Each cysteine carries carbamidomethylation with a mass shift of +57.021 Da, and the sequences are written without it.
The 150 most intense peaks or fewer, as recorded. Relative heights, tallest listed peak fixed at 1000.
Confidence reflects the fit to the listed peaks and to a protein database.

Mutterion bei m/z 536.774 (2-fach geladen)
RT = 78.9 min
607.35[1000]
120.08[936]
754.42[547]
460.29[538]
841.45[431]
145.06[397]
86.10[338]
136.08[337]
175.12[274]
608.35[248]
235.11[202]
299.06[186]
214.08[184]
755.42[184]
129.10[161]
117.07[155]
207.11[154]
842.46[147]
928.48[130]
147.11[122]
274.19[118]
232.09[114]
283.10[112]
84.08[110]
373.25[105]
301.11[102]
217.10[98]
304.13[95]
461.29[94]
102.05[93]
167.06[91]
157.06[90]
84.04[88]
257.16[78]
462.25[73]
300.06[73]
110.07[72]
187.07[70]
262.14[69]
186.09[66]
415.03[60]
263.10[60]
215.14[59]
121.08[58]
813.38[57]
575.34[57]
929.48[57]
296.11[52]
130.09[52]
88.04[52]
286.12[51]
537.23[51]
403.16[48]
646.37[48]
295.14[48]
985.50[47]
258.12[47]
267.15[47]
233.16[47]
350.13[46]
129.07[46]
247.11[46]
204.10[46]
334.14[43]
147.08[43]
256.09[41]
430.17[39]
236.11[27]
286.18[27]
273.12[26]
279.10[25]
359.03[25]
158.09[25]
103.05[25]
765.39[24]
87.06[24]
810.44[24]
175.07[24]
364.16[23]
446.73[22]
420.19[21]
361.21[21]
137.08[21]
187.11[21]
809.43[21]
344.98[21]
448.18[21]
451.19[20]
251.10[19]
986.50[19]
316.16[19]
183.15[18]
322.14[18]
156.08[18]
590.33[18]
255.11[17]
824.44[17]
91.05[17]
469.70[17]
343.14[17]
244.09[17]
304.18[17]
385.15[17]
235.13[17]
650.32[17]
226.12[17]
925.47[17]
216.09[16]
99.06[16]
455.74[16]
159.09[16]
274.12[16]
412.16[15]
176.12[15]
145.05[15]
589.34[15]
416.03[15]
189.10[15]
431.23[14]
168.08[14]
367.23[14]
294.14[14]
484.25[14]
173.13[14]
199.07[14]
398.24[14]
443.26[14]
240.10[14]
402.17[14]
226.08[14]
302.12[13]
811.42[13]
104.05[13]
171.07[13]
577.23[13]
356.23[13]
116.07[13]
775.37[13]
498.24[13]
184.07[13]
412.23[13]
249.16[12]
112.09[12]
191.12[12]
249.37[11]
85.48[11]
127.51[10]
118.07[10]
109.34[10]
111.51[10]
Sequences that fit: {"SGSSFFSVVR": 0.99}
Chemical formula: C48H73N13O15 | Monoisotopic mass: 1071.5349 Da | Explained intensity: 63% | Bond coverage: 9 of 9 | Order not fixed by the main ion series: none
Interpreted peaks:
| m/z | ion |
|---|---|
| 112.09 | immonium R-NH3 |
| 117.07 | a2 |
| 118.07 | a2 13C |
| 120.08 | immonium F |
| 121.08 | immonium F 13C |
| 145.06 | b2 |
| 147.08 | int SS-CO |
| 157.06 | int SS-H2O |
| 158.09 | y1-NH3 |
| 175.07 | int SS |
| 175.12 | y1 |
| 176.12 | y1 13C |
| 187.11 | int SV |
| 204.10 | a3 |
| 207.11 | int SF-CO |
| 214.08 | b3-H2O |
| 217.10 | int SF-H2O |
| 232.09 | b3 |
| 235.11 | int SF |
| 236.11 | int SF 13C |
| 257.16 | y2-NH3 |
| 267.15 | int FF-CO |
| 274.19 | y2 |
| 286.18 | int SVV |
| 295.14 | int FF |
| 301.11 | b4-H2O |
| 302.12 | b4-H2O 13C |
| 304.13 | int SSF-H2O |
| 304.18 | y5²⁺ |
| 322.14 | int SSF |
| 356.23 | y3-NH3 |
| 373.25 | y3 |
| 412.23 | y7-H2O²⁺ |
| 443.26 | y4-NH3 |
| 448.18 | b5-H2O |
| 455.74 | y8-H2O²⁺ |
| 460.29 | y4 |
| 461.29 | y4 13C |
| 484.25 | y9-H2O²⁺ |
| 589.34 | y5-H2O |
| 590.33 | y5-NH3 |
| 607.35 | y5 |
| 608.35 | y5 13C |
| 754.42 | y6 |
| 755.42 | y6 13C |
| 841.45 | y7 |
| 842.46 | y7 13C |
| 928.48 | y8 |
| 929.48 | y8 13C |
| 985.50 | y9 |

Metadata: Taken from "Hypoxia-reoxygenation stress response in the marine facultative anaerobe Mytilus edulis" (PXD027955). Sample origin: Mytilus edulis. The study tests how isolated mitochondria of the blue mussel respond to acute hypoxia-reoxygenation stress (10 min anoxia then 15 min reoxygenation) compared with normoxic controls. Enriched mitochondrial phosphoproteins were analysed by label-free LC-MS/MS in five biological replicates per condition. The sample: material: digestive gland mitochondria; extract: phosphoprotein enrichment; treatment: hypoxia-reoxygenation (10 min anoxia, 15 min reoxygenation). Proteolysis: trypsin. Instrument: Q Exactive.